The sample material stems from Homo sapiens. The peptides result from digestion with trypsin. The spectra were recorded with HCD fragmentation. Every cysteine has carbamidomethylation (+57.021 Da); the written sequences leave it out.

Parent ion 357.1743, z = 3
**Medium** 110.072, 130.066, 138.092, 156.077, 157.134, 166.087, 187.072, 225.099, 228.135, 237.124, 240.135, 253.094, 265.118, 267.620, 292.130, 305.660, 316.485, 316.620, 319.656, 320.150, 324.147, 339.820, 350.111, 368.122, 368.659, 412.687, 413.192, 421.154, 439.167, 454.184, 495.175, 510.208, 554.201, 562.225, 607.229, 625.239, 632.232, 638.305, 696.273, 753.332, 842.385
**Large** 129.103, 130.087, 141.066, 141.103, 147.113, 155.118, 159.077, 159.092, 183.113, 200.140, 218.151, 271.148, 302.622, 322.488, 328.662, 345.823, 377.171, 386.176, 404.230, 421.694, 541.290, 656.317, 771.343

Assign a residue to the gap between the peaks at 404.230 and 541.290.
Difference 137.060, in line with histidine (H) (residue mass 137.059).

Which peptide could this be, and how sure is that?
NLADN(deam)HWAK
How sure: 99%

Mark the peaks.
147.113,y1
218.151,y2
404.230,y3
541.290,y4
271.148,y4^2
656.317,y5
328.662,y5^2
771.343,y6
386.176,y6^2
842.385,y7
421.694,y7^2
228.135,b2
129.103,y1-18
130.087,y1-17
320.150,y5-17^2
753.332,y6-18
377.171,y6-18^2
412.687,y7-18^2
200.140,a2
159.077,int AD-28
187.072,int AD
225.099,int N(deam)H-28
253.094,int N(deam)H
324.147,int HW
368.122,int DN(deam)H
510.208,int N(deam)HWA
554.201,int DN(deam)HW
110.072,imm(H)
159.092,imm(W)
413.192,y7-18^2+i